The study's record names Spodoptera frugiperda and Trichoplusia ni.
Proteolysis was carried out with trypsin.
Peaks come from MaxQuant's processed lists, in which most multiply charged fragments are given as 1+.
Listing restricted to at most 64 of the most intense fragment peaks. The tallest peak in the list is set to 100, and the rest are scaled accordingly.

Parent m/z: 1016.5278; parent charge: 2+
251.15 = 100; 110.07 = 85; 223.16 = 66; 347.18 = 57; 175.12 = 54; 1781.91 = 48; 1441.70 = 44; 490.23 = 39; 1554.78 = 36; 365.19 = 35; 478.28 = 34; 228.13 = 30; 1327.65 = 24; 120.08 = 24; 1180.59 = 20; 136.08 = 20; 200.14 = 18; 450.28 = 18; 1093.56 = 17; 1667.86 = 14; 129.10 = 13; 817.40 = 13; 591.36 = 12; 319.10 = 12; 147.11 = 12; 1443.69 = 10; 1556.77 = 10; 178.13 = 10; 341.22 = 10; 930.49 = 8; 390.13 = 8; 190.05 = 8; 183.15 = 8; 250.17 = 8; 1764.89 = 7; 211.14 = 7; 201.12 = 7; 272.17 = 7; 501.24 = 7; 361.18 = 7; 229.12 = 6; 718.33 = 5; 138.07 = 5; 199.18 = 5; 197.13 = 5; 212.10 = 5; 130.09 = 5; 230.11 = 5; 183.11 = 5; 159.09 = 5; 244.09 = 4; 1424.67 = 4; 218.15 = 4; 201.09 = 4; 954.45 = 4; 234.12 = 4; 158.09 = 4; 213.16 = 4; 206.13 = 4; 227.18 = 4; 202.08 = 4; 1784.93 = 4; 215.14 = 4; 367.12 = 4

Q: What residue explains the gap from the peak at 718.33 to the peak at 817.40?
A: The interval measures 99.07 and matches valine (V), residue mass 99.07.

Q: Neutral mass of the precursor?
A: That works out to 2031.041 Da: (m/z − 1.00728) × 2.

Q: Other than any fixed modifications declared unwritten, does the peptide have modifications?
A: None to report.

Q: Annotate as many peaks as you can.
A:
y1 +R: 175.12
y3 +AD: 361.18
y4 +E: 490.23
y6 +LD: 718.33
y7 +V: 817.40
y8 +I: 930.49
y9 +Y: 1093.56
y10 +S: 1180.59
y11 +F: 1327.65
y12 +N: 1441.70
y13 +I: 1554.78
y14 +I: 1667.86
y15 +N: 1781.91
b2 +HL: 251.15
b3 +N: 365.19
b4 +I: 478.28
b5 +I: 591.36
y1-NH3: 158.09
y12-NH3: 1424.67
y15-NH3: 1764.89
b3-H2O: 347.18
a2: 223.16
a4: 450.28
int. II-CO: 199.18
int. LN-CO: 200.14
int. EA: 201.09
int. LD-CO: 201.12
int. IV: 213.16
int. II: 227.18
int. LN: 228.13
int. LD: 229.12
int. LNI: 341.22
imm H: 110.07
imm F: 120.08
imm Y: 136.08

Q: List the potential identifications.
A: HLNIINFSYIVLDEADR
Confidence: 99%

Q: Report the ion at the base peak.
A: The peak at m/z 251.15 is the ion b2, which here means the first 2 residues (HL), charge 1+.